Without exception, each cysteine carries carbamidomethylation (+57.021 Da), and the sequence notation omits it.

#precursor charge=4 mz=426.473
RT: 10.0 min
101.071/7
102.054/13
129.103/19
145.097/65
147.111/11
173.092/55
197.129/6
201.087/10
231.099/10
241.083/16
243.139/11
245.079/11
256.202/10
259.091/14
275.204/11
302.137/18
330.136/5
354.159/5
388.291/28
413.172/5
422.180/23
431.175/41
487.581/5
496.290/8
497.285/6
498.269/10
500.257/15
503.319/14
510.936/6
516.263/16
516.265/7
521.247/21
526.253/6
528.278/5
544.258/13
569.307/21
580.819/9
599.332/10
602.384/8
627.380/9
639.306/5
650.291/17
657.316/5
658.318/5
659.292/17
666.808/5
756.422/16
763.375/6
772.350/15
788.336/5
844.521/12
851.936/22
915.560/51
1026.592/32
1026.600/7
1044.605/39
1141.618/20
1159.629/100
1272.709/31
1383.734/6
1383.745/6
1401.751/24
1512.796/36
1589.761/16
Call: TAEEIDEANKVDIKK
Confidence: highly likely
Modified residues: none
Chemical formula: C72H123N19O28
Intensity explained: 69%
Cleavages seen: 12 of 14
Peaks accounted for:
101.071/7 (unassigned)
102.054/13 (imm. E)
129.103/19 (y1-H2O)
145.097/65 (a2)
147.111/11 (y1)
173.092/55 (b2)
197.129/6 (unassigned)
201.087/10 (internal AE)
231.099/10 (internal EE-CO)
241.083/16 (internal EE-H2O)
243.139/11 (unassigned)
245.079/11 (unassigned)
256.202/10 (unassigned)
259.091/14 (internal EE)
275.204/11 (y2)
302.137/18 (b3)
330.136/5 (unassigned)
354.159/5 (unassigned)
388.291/28 (y3)
413.172/5 (b4-H2O)
422.180/23 (unassigned)
431.175/41 (b4)
487.581/5 (unassigned)
496.290/8 (unassigned)
497.285/6 (unassigned)
498.269/10 (unassigned)
500.257/15 (unassigned)
503.319/14 (y4)
510.936/6 (y13³⁺)
516.263/16 (unassigned)
516.265/7 (a5)
521.247/21 (unassigned)
526.253/6 (b5-H2O)
528.278/5 (unassigned)
544.258/13 (b5)
569.307/21 (unassigned)
580.819/9 (unassigned)
599.332/10 (unassigned)
602.384/8 (y5)
627.380/9 (unassigned)
639.306/5 (unassigned)
650.291/17 (unassigned)
657.316/5 (unassigned)
658.318/5 (unassigned)
659.292/17 (b6)
666.808/5 (unassigned)
756.422/16 (unassigned)
763.375/6 (unassigned)
772.350/15 (unassigned)
788.336/5 (b7)
844.521/12 (y7)
851.936/22 (unassigned)
915.560/51 (y8)
1026.592/32 (y9-H2O)
1026.600/7 (unassigned)
1044.605/39 (y9)
1141.618/20 (y10-H2O)
1159.629/100 (y10)
1272.709/31 (y11)
1383.734/6 (unassigned)
1383.745/6 (y12-H2O)
1401.751/24 (y12)
1512.796/36 (y13-H2O)
1589.761/16 (unassigned)

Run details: Conditions of this sample: organism: Schwanniomyces etchellsii; strain: CECT 11406; material: yeast cells. Protease: trypsin. The spectra were recorded on TripleTOF 6600+.